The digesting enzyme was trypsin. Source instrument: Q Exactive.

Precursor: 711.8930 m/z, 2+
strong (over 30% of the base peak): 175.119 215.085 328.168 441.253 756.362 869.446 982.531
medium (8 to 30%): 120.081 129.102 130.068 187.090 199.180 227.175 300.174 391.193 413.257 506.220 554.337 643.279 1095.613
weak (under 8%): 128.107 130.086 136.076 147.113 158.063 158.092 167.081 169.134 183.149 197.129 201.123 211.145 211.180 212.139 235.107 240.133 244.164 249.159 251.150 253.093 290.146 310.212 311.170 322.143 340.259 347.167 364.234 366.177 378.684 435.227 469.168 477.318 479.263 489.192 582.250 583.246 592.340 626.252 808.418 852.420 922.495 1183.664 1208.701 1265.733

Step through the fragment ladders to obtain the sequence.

Since the precursor at m/z 711.8930 has charge 2+, its neutral mass is 1421.771 Da.

For the y series, read from the C-terminus and start from water plus a proton (19.018):
y1 175.119: +156.101 = R
y2 290.146: +115.027 = D
y3 391.193: +101.047 = T
y4 506.220: +115.027 = D
y5 643.279: +137.059 = H
y6 756.362: +113.083 = L/I
y7 869.446: +113.084 = L/I
y8 982.531: +113.085 = L/I
y9 1095.613: +113.082 = L/I
y10 1208.701: +113.088 = L/I
The gap from the last y ion to the whole peptide (MH+) is 214.08, which corresponds to a gap (could be D + V, in either order)

b ions in order from the N-terminus, measured from a proton (1.007):
b1 158.063: +157.056 = M with the terminal +26.02
b2 215.085: +57.022 = G
b3 328.168: +113.083 = L/I
b4 441.253: +113.085 = L/I
b5 554.337: +113.084 = L/I

The matching sequence is [Delta:H(2)C(2)]-MGLLLLLHDTDR, which has a calculated mass of 1421.770 Da. Telling L from I takes more than these masses.

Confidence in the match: fairly high, 90%
Annotated peaks: 130.068 -> a1; 158.063 -> b1; 158.092 -> y1-NH3; 175.119 -> y1; 187.090 -> a2; 199.180 -> internal-LL-CO; 215.085 -> b2; 227.175 -> internal-LL; 251.150 -> internal-LH; 253.093 -> internal-HD; 290.146 -> y2; 300.174 -> a3; 328.168 -> b3; 340.259 -> internal-LLL; 364.234 -> internal-LLH; 366.177 -> internal-LHD; 378.684 -> y6^2; 391.193 -> y3; 413.257 -> a4; 435.227 -> y7^2; 441.253 -> b4; 469.168 -> internal-HDTD; 477.318 -> internal-LLLH; 479.263 -> internal-LLHD; 489.192 -> y4-NH3; 506.220 -> y4; 554.337 -> b5; 626.252 -> y5-NH3; 643.279 -> y5; 756.362 -> y6; 852.420 -> y7-NH3; 869.446 -> y7; 982.531 -> y8; 1095.613 -> y9; 1208.701 -> y10